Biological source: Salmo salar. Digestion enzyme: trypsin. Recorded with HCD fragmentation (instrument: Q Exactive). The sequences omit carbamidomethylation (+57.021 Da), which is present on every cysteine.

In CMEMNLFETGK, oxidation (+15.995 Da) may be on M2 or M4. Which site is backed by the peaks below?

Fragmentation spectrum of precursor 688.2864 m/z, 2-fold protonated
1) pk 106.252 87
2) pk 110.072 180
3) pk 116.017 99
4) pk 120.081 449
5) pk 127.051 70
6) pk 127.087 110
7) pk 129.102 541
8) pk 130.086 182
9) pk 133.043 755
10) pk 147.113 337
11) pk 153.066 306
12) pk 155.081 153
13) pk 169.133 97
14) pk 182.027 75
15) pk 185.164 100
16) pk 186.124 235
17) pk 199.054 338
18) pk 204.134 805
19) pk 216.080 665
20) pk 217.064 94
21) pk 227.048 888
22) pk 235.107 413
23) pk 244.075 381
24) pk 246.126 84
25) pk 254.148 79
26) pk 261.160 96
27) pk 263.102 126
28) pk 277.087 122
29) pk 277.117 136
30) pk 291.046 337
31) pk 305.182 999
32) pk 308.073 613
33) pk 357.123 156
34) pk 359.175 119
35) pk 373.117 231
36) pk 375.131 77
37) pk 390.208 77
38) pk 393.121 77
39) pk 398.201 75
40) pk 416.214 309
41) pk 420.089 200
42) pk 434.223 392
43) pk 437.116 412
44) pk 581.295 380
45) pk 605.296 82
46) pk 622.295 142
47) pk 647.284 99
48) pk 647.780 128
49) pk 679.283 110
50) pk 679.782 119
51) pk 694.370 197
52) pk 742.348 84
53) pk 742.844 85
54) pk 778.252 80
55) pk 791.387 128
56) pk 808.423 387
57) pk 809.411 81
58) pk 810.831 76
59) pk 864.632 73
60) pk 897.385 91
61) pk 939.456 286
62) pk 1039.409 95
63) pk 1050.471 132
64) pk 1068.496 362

M2 carries the modification: CM[Oxidation]EMNLFETGK. ion(s): b2 at 308.073, b3 at 437.116 and y9 at 1068.496 | fits: M2 | does not fit: M4.

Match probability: 0.99
Ion assignments:
y1	147.113
y2	204.134
y3	305.182
y4	434.223
y5	581.295
y6	694.370
y7	808.423
y8	939.456
y9	1068.496
b2	308.073
b3	437.116
y1-H2O	129.102
y1-NH3	130.086
y2-H2O	186.124
y4-H2O	416.214
y7-NH3	791.387
b2-CH4SO	244.075
b3-CH4SO	373.117
b6-NH3	778.252
a1	133.043
precursor-H2O++	679.283
internal LF	261.160
internal M[Oxidation]E	277.087
internal FE	277.117
internal EMN-H2O	357.123
internal MNL	359.175
internal EMN	375.131
immonium F	120.081
precursor-H2O++ 13C	679.782